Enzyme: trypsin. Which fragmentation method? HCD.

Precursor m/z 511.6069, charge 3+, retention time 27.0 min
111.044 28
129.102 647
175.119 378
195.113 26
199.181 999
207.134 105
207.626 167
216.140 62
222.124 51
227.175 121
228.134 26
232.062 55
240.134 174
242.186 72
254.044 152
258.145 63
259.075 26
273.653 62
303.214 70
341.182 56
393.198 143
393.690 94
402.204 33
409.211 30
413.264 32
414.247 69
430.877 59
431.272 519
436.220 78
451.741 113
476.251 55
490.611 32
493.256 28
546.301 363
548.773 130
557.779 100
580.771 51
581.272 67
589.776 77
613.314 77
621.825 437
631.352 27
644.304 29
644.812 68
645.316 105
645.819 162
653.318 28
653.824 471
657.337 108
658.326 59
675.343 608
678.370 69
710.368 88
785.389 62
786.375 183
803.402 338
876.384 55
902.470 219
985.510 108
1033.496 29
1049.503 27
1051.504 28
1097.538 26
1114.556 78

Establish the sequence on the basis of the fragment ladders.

Precursor at m/z 511.6069 and 3+, hence neutral mass 1531.799 Da.

From the C-terminus, the y series, with water plus one proton (19.018) as its origin:
y1 175.119: +156.101 = R
y2 303.214: +128.095 = K
y3 431.272: +128.058 = Q
y4 546.301: +115.029 = D
y5 675.343: +129.042 = E
y6 803.402: +128.059 = Q
y7 902.470: +99.068 = V
y8 1049.503: +147.033 = M(+15.99)
Last y -> MH+ (whole peptide): 483.30 = a gap that this step does not resolve

We read the b series from the N-terminus, starting from a proton (1.007):
b2 227.175: +226.168 = a gap consistent with L/I + L/I
b? 631.352: +404.177 = a gap that this step does not resolve

b 227.175 plus y 1049.503 differs from the neutral mass plus two protons by 257.14 = maybe A + W, or E + K, or R + T; order not shown

Reading, N- to C-terminus: [226.168][257.14]M[+15.9949]VQEDQKR (unresolved stretches are given as masses).

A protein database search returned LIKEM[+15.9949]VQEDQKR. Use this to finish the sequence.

LI weighs 226.168, for the gap of 226.168.
KE weighs 257.138, for the gap of 257.14.
Its calculated mass is 1531.803 Da, and the precursor gives 1531.799.

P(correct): 99%
Fragment annotation: y1 at 175.119; a2 at 199.181; y3-NH3²⁺ at 207.626; y3²⁺ at 216.140; b2 at 227.175; VQ internal at 228.134; KE-H2O internal at 240.134; IK internal at 242.186; KE internal at 258.145; y4²⁺ at 273.653; y2 at 303.214; y6-H2O²⁺ at 393.198; y6-NH3²⁺ at 393.690; y6²⁺ at 402.204; y3-H2O at 413.264; y3-NH3 at 414.247; y3 at 431.272; y10³⁺ at 436.220; y7²⁺ at 451.741; y4 at 546.301; y9-CH4SO²⁺ at 557.779; y9-H2O²⁺ at 580.771; y9-H2O²⁺+i at 581.272; y9²⁺ at 589.776; y10-CH4SO²⁺ at 621.825; b5 at 631.352; y10-NH3²⁺ at 645.316; y10-NH3²⁺+i at 645.819; y10²⁺ at 653.824; y5-H2O at 657.337; y5 at 675.343; y11-CH4SO²⁺ at 678.370; y11²⁺ at 710.368; y6-H2O at 785.389; y6-NH3 at 786.375; y6 at 803.402; y7 at 902.470; y8-CH4SO at 985.510; y8 at 1049.503; y9-CH4SO at 1114.556